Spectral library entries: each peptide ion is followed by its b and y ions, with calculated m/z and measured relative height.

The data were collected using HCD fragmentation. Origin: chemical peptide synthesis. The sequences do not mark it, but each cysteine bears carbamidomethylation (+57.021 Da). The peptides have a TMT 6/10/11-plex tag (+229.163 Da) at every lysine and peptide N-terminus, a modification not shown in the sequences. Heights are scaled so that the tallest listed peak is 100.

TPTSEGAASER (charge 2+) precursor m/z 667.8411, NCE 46
* Mz 175.1190 Int 100 "y1"
* Mz 304.1616 Int 8 "y2"
* Mz 331.2179 Int 52 "b1"
* Mz 391.1936 Int 11 "y3"
* Mz 462.2307 Int 8 "y4"
* Mz 529.3184 Int 16 "b3"
* Mz 533.2678 Int 8 "y5"
* Mz 590.2892 Int 44 "y6"
* Mz 616.3503 Int 9 "b4"
* Mz 719.3318 Int 5 "y7"
* Mz 745.3929 Int 7 "b5"
* Mz 802.4144 Int 33 "b6"
* Mz 806.3639 Int 11 "y8"
* Mz 873.4515 Int 15 "b7"
* Mz 907.4116 Int 13 "y9"
* Mz 1004.4644 Int 51 "y10"

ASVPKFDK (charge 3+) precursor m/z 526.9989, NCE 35
* Mz 301.2073 Int 24 "b1"
* Mz 376.2757 Int 70 "y1"
* Mz 388.2393 Int 34 "b2"
* Mz 471.3128 Int 14 "b5^2"
* Mz 487.3078 Int 50 "b3"
* Mz 491.3027 Int 12 "y2"
* Mz 498.3181 Int 2 "y4^2"
* Mz 544.8470 Int 8 "b6^2"
* Mz 546.8445 Int 100 "y5^2"
* Mz 596.3787 Int 17 "y6^2"
* Mz 602.3605 Int 74 "b7^2"
* Mz 638.3711 Int 15 "y3"
* Mz 639.8947 Int 36 "y7^2"
* Mz 995.6290 Int 2 "y4"
* Mz 1092.6818 Int 18 "y5"

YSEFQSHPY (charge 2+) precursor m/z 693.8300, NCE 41
* Mz 182.0812 Int 2 "y1"
* Mz 279.1339 Int 52 "y2"
* Mz 393.2336 Int 22 "b1"
* Mz 416.1928 Int 1 "y3"
* Mz 480.2656 Int 19 "b2"
* Mz 609.3082 Int 100 "b3"
* Mz 756.3766 Int 53 "b4"
* Mz 884.4351 Int 51 "b5"
* Mz 971.4672 Int 17 "b6"

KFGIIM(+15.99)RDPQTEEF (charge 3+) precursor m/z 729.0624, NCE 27
* Mz 166.0863 Int 52 "y1"
* Mz 294.2177 Int 17 "b1^2"
* Mz 295.1288 Int 12 "y2"
* Mz 367.7519 Int 10 "b2^2"
* Mz 396.2626 Int 17 "b3^2"
* Mz 424.1714 Int 5 "y3"
* Mz 452.8047 Int 47 "b4^2"
* Mz 509.3467 Int 23 "b5^2"
* Mz 525.2191 Int 5 "y4"
* Mz 582.8644 Int 7 "b6^2"
* Mz 587.4281 Int 3 "b1"
* Mz 660.9150 Int 7 "b7^2"
* Mz 718.4284 Int 100 "b8^2"
* Mz 750.3304 Int 38 "y6"
* Mz 766.9548 Int 3 "b9^2"
* Mz 830.9841 Int 18 "b10^2"
* Mz 881.5079 Int 10 "b11^2"
* Mz 946.0292 Int 20 "b12^2"
* Mz 1010.5505 Int 15 "b13^2"
* Mz 1168.4939 Int 3 "y9"

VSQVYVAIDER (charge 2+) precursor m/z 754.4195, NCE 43
* Mz 175.1190 Int 44 "y1"
* Mz 304.1616 Int 100 "y2"
* Mz 329.2386 Int 19 "b1"
* Mz 416.2707 Int 14 "b2"
* Mz 419.1885 Int 3 "y3"
* Mz 532.2725 Int 2 "y4"
* Mz 544.3292 Int 31 "b3"
* Mz 603.3097 Int 3 "y5"
* Mz 643.3976 Int 26 "b4"
* Mz 702.3781 Int 2 "y6"
* Mz 806.4610 Int 15 "b5"
* Mz 865.4414 Int 2 "y7"
* Mz 905.5294 Int 4 "b6"
* Mz 976.5665 Int 2 "b7"
* Mz 1179.6005 Int 2 "y10"

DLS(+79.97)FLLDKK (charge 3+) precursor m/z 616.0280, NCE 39
* Mz 345.1971 Int 42 "b1"
* Mz 367.2704 Int 100 "y2^2"
* Mz 376.2757 Int 22 "y1"
* Mz 424.7839 Int 11 "y3^2"
* Mz 458.2812 Int 13 "b2"
* Mz 481.3260 Int 15 "y4^2"
* Mz 537.8680 Int 11 "y5^2"
* Mz 611.4022 Int 24 "y6^2"
* Mz 733.5336 Int 6 "y2"
* Mz 848.5605 Int 5 "y3"
* Mz 961.6447 Int 5 "y4"

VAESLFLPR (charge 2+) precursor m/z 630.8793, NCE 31
* Mz 175.1190 Int 100 "y1"
* Mz 272.1717 Int 40 "y2"
* Mz 329.2386 Int 68 "b1"
* Mz 385.2558 Int 16 "y3"
* Mz 400.2757 Int 17 "b2"
* Mz 529.3184 Int 46 "b3"
* Mz 616.3503 Int 41 "b4"
* Mz 729.4344 Int 67 "b5"
* Mz 732.4403 Int 69 "y6"
* Mz 861.4828 Int 15 "y7"
* Mz 876.5028 Int 73 "b6"
* Mz 932.5200 Int 66 "y8"
* Mz 989.5869 Int 53 "b7"

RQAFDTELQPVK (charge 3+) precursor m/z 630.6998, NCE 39
* Mz 257.6686 Int 1 "b2^2"
* Mz 286.7021 Int 11 "y3^2"
* Mz 293.1871 Int 2 "b3^2"
* Mz 366.7213 Int 3 "b4^2"
* Mz 376.2757 Int 58 "y1"
* Mz 386.2713 Int 4 "b1"
* Mz 424.2348 Int 80 "b5^2"
* Mz 474.7587 Int 10 "b6^2"
* Mz 475.3441 Int 25 "y2"
* Mz 539.2800 Int 71 "b7^2"
* Mz 572.3969 Int 100 "y3"
* Mz 585.3670 Int 1 "b3"
* Mz 595.8220 Int 19 "b8^2"
* Mz 659.8513 Int 18 "b9^2"
* Mz 700.4555 Int 4 "y4"
* Mz 732.4354 Int 2 "b4"
* Mz 813.5396 Int 2 "y5"
* Mz 847.4623 Int 13 "b5"
* Mz 948.5101 Int 2 "b6"
* Mz 1043.6299 Int 1 "y7"
* Mz 1077.5526 Int 13 "b7"
* Mz 1190.6367 Int 4 "b8"
* Mz 1318.6953 Int 1 "b9"

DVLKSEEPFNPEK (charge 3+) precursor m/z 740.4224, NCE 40
* Mz 301.6892 Int 5 "y3^2"
* Mz 345.1971 Int 38 "b1"
* Mz 376.2757 Int 66 "y1"
* Mz 444.2656 Int 21 "b2"
* Mz 457.8074 Int 11 "b4^2"
* Mz 501.3234 Int 7 "b5^2"
* Mz 505.3183 Int 16 "y2"
* Mz 557.3496 Int 20 "b3"
* Mz 565.8447 Int 37 "b6^2"
* Mz 602.3711 Int 100 "y3"
* Mz 630.3660 Int 46 "b7^2"
* Mz 678.8924 Int 21 "b8^2"
* Mz 716.4140 Int 25 "y4"
* Mz 752.4266 Int 10 "b9^2"
* Mz 809.4481 Int 24 "b10^2"
* Mz 863.4824 Int 7 "y5"
* Mz 888.5009 Int 4 "y11^2"
* Mz 914.6075 Int 9 "b4"
* Mz 938.0350 Int 4 "y12^2"
* Mz 960.5352 Int 27 "y6"
* Mz 1001.6395 Int 4 "b5"
* Mz 1130.6821 Int 10 "b6"
* Mz 1259.7247 Int 12 "b7"

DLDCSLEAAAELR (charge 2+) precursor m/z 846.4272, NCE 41
* Mz 175.1190 Int 96 "y1"
* Mz 288.2030 Int 100 "y2"
* Mz 345.1971 Int 100 "b1"
* Mz 417.2456 Int 6 "y3"
* Mz 458.2812 Int 18 "b2"
* Mz 488.2827 Int 9 "y4"
* Mz 559.3198 Int 11 "y5"
* Mz 573.3082 Int 79 "b3"
* Mz 630.3569 Int 43 "y6"
* Mz 733.3388 Int 24 "b4"
* Mz 759.3995 Int 9 "y7"
* Mz 820.3708 Int 62 "b5"
* Mz 872.4836 Int 8 "y8"
* Mz 933.4549 Int 28 "b6"
* Mz 959.5156 Int 11 "y9"
* Mz 1062.4974 Int 33 "b7"
* Mz 1119.5463 Int 40 "y10"
* Mz 1133.5345 Int 18 "b8"
* Mz 1204.5718 Int 11 "b9"
* Mz 1234.5732 Int 9 "y11"
* Mz 1275.6089 Int 4 "b10"
* Mz 1347.6573 Int 18 "y12"
* Mz 1404.6514 Int 2 "b11"

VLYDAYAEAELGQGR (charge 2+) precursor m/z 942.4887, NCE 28
* Mz 175.1190 Int 9 "y1"
* Mz 329.2386 Int 76 "b1"
* Mz 417.2205 Int 10 "y4"
* Mz 442.3227 Int 69 "b2"
* Mz 530.3045 Int 41 "y5"
* Mz 605.3860 Int 31 "b3"
* Mz 720.4130 Int 100 "b4"
* Mz 730.3842 Int 26 "y7"
* Mz 791.4501 Int 30 "b5"
* Mz 859.4268 Int 9 "y8"
* Mz 930.4639 Int 28 "y9"
* Mz 954.5134 Int 23 "b6"
* Mz 1025.5505 Int 10 "b7"
* Mz 1093.5272 Int 18 "y10"
* Mz 1154.5931 Int 20 "b8"
* Mz 1164.5643 Int 67 "y11"
* Mz 1225.6302 Int 16 "b9"
* Mz 1279.5913 Int 23 "y12"
* Mz 1354.6729 Int 28 "b10"
* Mz 1442.6547 Int 40 "y13"
* Mz 1467.7568 Int 11 "b11"
* Mz 1555.7388 Int 41 "y14"

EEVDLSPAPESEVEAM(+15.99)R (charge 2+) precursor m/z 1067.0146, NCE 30
* Mz 175.1190 Int 12 "y1"
* Mz 359.2128 Int 20 "b1"
* Mz 393.1915 Int 7 "y3"
* Mz 488.2554 Int 35 "b2"
* Mz 522.2341 Int 2 "y4"
* Mz 587.3238 Int 22 "b3"
* Mz 621.3025 Int 4 "y5"
* Mz 702.3508 Int 100 "b4"
* Mz 815.4348 Int 42 "b5"
* Mz 837.3771 Int 5 "y7"
* Mz 902.4669 Int 65 "b6"
* Mz 1063.4724 Int 8 "y9"
* Mz 1070.5568 Int 32 "b8"
* Mz 1134.5095 Int 2 "y10"
* Mz 1231.5624 Int 20 "y11"
* Mz 1296.6521 Int 6 "b10"
* Mz 1318.5944 Int 11 "y12"
* Mz 1383.6841 Int 2 "b11"
* Mz 1431.6785 Int 12 "y13"
* Mz 1512.7267 Int 5 "b12"
* Mz 1546.7053 Int 5 "y14"
* Mz 1611.7952 Int 4 "b13"
* Mz 1645.7738 Int 3 "y15"
* Mz 1740.8376 Int 5 "b14"
* Mz 1774.8164 Int 2 "y16"
* Mz 1811.8749 Int 2 "b15"
* Mz 1958.9103 Int 1 "b16"

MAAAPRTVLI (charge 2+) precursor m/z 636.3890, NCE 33
* Mz 132.1019 Int 5 "y1"
* Mz 245.1860 Int 34 "y2"
* Mz 361.2107 Int 76 "b1"
* Mz 414.2416 Int 48 "b6^2"
* Mz 432.2478 Int 37 "b2"
* Mz 464.7654 Int 19 "b7^2"
* Mz 503.2849 Int 32 "b3"
* Mz 514.2996 Int 44 "b8^2"
* Mz 570.8417 Int 100 "b9^2"
* Mz 574.3220 Int 98 "b4"
* Mz 601.4032 Int 4 "y5"
* Mz 698.4559 Int 27 "y6"
* Mz 769.4930 Int 23 "y7"
* Mz 840.5302 Int 42 "y8"
* Mz 911.5673 Int 85 "y9"

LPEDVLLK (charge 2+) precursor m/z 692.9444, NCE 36
* Mz 343.2543 Int 97 "b1"
* Mz 376.2757 Int 39 "y1"
* Mz 440.3070 Int 2 "b2"
* Mz 489.3598 Int 30 "y2"
* Mz 521.8209 Int 4 "y7^2"
* Mz 569.3496 Int 6 "b3"
* Mz 602.4438 Int 23 "y3"
* Mz 684.3766 Int 35 "b4"
* Mz 701.5123 Int 31 "y4"
* Mz 783.4450 Int 12 "b5"
* Mz 816.5392 Int 14 "y5"
* Mz 896.5291 Int 13 "b6"
* Mz 945.5818 Int 6 "y6"
* Mz 1009.6131 Int 8 "b7"
* Mz 1042.6345 Int 100 "y7"